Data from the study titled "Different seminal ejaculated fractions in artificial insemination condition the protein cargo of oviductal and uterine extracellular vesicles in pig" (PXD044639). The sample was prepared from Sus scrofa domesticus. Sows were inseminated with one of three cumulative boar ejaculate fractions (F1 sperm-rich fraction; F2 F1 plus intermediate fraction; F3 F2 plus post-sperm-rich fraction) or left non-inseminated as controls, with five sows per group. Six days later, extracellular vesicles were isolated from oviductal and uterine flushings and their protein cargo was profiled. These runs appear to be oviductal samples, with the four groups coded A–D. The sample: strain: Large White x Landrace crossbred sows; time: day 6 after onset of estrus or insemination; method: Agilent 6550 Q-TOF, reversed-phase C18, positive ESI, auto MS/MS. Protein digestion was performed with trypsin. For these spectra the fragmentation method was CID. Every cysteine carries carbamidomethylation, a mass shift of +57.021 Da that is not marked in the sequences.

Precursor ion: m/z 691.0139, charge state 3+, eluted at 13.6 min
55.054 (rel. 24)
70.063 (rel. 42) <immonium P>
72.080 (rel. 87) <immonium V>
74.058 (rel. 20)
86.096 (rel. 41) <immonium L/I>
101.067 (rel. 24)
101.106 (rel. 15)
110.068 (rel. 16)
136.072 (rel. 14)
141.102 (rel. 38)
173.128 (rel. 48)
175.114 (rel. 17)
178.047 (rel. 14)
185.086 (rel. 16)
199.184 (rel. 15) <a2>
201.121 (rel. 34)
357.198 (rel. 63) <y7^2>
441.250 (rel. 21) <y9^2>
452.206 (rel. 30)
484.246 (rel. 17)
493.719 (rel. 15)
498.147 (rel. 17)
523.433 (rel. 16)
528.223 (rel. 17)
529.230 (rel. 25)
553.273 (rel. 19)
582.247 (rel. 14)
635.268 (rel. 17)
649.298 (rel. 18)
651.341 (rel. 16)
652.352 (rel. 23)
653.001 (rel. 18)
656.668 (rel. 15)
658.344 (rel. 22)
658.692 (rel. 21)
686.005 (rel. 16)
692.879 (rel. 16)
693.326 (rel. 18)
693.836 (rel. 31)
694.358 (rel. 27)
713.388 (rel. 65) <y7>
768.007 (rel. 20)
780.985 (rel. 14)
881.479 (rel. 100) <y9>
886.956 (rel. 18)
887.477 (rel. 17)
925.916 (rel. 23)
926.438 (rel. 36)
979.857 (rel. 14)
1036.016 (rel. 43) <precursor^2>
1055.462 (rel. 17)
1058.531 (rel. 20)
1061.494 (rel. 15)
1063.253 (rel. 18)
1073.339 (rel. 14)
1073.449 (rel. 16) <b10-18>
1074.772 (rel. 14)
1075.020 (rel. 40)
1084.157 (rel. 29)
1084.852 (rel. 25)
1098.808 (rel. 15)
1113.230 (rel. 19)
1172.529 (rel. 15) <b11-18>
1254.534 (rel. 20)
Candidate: LLEDDSETTSVPAPSSAPVR, 60%
Measured neutral mass: 2070.020 Da